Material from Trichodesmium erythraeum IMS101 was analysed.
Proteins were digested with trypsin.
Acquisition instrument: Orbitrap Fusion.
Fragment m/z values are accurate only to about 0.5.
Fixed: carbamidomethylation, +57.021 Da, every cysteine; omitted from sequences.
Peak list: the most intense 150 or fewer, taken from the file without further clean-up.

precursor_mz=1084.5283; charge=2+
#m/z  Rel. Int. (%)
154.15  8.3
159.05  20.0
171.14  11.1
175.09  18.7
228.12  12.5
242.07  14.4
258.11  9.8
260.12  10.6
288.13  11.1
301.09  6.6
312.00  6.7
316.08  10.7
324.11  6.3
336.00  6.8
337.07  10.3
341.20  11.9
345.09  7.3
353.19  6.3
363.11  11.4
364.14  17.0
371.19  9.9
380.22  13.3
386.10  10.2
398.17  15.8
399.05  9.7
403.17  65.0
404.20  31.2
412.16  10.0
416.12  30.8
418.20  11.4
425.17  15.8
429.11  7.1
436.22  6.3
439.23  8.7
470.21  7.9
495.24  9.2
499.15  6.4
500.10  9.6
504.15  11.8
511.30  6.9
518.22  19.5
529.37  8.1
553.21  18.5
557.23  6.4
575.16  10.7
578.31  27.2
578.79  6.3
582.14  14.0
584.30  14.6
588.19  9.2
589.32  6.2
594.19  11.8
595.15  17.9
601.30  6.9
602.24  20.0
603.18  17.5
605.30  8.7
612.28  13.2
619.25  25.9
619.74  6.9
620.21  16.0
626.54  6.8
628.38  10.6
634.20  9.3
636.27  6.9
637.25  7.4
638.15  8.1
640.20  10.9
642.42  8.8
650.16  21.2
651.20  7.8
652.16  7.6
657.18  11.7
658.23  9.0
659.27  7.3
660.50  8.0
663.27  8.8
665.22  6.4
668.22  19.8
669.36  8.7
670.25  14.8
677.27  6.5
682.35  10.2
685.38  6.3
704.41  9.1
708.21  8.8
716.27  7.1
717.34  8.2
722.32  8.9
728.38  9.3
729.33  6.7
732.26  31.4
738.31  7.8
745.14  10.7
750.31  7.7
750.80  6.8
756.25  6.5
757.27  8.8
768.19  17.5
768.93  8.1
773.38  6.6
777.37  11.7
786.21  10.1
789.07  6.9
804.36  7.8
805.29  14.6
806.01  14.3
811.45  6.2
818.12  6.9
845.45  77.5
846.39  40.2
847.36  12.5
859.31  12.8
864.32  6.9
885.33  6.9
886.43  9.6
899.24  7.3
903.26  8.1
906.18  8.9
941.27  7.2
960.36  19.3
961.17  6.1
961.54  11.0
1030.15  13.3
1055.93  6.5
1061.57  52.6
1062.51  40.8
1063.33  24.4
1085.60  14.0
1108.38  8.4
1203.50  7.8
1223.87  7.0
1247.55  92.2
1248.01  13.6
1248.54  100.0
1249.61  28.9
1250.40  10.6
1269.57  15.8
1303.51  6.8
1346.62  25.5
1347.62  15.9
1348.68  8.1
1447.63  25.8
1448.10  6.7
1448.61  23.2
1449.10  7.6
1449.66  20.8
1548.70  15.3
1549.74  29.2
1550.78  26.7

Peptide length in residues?
Residues: 19.

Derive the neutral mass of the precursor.
2167.042 Da, from (m/z − 1.00728) × 2.

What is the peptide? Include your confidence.
SSTGTWTTVWTDLLTDLDR (confidence 0.99)

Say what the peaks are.
y10 (1247.55); y7 (845.45); y3 (403.17); y9 (1061.57); y9 iso1 (1062.51); y7 iso1 (846.39); y6 (732.26); b5-H2O (416.12); b14 (1549.74); b14 iso1 (1550.78); y5 (619.25); y12 (1447.63); y11 (1346.62); b6-H2O or y5-NH3 (602.24); imm W (159.05); y4 (518.22); y8 (960.36); y1 or b2 (175.09); b6 (620.21); y11 iso1 (1347.62); y13 (1548.70); b3-H2O (258.11); b8-H2O (804.36); y5-H2O (601.30); y8 iso1 (961.17)